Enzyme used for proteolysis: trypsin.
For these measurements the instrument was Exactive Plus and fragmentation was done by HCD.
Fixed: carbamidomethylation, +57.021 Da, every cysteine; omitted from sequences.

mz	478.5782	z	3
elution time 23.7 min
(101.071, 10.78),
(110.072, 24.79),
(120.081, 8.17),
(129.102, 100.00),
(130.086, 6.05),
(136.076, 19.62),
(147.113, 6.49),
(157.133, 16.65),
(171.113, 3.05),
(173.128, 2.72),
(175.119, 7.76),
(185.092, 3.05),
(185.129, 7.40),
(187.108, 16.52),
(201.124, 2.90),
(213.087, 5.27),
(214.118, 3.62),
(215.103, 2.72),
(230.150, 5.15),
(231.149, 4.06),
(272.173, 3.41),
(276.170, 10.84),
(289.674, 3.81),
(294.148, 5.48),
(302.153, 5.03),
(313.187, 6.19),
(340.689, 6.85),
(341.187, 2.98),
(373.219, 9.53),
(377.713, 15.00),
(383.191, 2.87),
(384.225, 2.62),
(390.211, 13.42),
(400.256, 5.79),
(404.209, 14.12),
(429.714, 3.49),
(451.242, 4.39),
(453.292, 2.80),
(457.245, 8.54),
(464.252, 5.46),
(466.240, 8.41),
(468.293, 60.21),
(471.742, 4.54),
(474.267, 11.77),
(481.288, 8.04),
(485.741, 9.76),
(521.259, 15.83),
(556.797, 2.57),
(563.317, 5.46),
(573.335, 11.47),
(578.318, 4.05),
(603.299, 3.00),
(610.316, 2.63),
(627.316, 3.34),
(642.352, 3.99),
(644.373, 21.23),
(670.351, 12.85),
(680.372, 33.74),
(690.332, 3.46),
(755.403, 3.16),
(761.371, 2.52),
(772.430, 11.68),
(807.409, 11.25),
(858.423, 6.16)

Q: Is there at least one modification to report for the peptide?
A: The answer is yes: oxidation on M11.

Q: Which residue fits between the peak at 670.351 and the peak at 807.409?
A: The observed gap, 137.058, agrees with the residue mass of histidine (H), 137.059.

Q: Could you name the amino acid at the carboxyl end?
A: Lysine [K].

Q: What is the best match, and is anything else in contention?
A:
  DVIRGEHYAVM[Oxidation]K	99%

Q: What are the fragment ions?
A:
m/z 110.072: immonium H
m/z 129.102: y1-H2O
m/z 130.086: y1-NH3
m/z 136.076: immonium Y
m/z 147.113: y1
m/z 187.108: a2
m/z 215.103: b2
m/z 230.150: y2-CH4SO
m/z 294.148: y2
m/z 400.256: y4-CH4SO
m/z 404.209: b7 2+
m/z 457.245: p-CH4SO 3+
m/z 464.252: y4
m/z 485.741: b8 2+
m/z 521.259: b9 2+
m/z 563.317: y5-CH4SO
m/z 578.318: y10-CH4SO 2+
m/z 610.316: y10 2+
m/z 627.316: y5
m/z 642.352: a6
m/z 670.351: b6
m/z 807.409: b7

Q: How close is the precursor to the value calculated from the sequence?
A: Compared with the calculated m/z (478.5784), the error amounts to -0.4 ppm.

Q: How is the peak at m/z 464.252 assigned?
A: At m/z 464.252 the ion is y4, which denotes the last 4 residues (AVMK), charge 1+.